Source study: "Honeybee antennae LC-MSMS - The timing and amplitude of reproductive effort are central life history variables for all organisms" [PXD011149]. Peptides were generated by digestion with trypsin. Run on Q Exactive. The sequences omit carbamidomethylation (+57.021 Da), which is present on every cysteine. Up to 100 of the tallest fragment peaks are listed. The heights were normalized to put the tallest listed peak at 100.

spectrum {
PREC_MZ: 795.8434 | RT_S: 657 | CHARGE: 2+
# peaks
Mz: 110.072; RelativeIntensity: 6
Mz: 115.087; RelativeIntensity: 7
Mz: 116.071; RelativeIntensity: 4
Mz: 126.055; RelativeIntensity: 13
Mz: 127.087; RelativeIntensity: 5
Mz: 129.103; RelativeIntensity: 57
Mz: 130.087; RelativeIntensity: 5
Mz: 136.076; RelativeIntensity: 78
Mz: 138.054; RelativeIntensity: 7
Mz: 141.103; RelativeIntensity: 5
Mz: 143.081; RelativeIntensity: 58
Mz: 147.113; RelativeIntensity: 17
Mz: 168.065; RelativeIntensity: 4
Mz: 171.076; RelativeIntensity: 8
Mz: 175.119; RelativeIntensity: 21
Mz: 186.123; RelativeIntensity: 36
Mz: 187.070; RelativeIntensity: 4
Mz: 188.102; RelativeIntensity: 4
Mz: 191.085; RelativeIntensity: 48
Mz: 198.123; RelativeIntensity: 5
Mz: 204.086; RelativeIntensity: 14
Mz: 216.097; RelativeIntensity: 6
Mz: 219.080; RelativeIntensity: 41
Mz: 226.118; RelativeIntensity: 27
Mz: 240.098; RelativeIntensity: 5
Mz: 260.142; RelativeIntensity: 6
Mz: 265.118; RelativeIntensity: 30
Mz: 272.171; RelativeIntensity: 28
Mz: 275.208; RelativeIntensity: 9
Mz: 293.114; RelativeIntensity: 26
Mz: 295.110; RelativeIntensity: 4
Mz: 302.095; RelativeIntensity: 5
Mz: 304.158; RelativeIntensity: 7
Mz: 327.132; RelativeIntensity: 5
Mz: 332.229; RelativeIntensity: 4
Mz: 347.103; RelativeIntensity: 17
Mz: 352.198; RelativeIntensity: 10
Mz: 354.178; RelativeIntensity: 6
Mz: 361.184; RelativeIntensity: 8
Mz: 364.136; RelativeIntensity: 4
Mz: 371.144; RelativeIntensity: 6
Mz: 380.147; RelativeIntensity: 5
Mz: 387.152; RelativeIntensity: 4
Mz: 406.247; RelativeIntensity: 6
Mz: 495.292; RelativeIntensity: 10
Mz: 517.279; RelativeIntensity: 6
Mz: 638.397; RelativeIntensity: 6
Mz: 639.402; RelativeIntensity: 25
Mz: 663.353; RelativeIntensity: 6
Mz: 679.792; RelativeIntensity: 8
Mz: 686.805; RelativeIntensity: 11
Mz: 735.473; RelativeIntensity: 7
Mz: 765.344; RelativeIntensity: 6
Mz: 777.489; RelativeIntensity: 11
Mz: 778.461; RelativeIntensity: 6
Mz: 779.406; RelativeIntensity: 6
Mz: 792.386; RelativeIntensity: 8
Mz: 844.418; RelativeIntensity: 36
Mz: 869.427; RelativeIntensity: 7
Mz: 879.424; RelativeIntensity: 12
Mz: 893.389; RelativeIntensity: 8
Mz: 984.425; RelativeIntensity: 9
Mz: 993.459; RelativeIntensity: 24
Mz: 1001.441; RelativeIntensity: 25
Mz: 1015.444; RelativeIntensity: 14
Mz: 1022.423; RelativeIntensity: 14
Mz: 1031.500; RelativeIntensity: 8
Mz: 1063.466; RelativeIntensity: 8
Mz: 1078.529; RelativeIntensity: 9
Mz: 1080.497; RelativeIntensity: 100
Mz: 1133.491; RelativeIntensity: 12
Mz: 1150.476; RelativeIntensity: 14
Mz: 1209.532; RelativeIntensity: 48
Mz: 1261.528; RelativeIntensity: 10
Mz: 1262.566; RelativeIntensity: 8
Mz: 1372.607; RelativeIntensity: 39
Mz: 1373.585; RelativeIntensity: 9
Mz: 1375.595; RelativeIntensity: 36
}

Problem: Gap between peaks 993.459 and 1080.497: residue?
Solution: It works out to 87.038, which fits serine (S) (residue mass 87.032).

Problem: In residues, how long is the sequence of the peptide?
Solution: 13 amino acid residues.

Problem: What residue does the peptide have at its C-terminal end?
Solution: It is lysine (K).

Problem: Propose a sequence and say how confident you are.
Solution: {"SMYESNSEEQMKK": "99%"}

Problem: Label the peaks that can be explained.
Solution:
129.103  y1-H2O
130.087  y1-NH3
136.076  Y immonium
147.113  y1
191.085  a2
219.080  b2
275.208  y2
364.136  b3-H2O
380.147  YES internal
387.152  EEQ internal
406.247  y3
517.279  y4-NH3
663.353  y5
686.805  y11++
792.386  y6
879.424  y7
993.459  y8
1063.466  y9-NH3
1080.497  y9
1209.532  y10
1372.607  y11

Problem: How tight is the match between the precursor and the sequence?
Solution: Theoretical m/z = 795.8424, thus error = +1.3 ppm.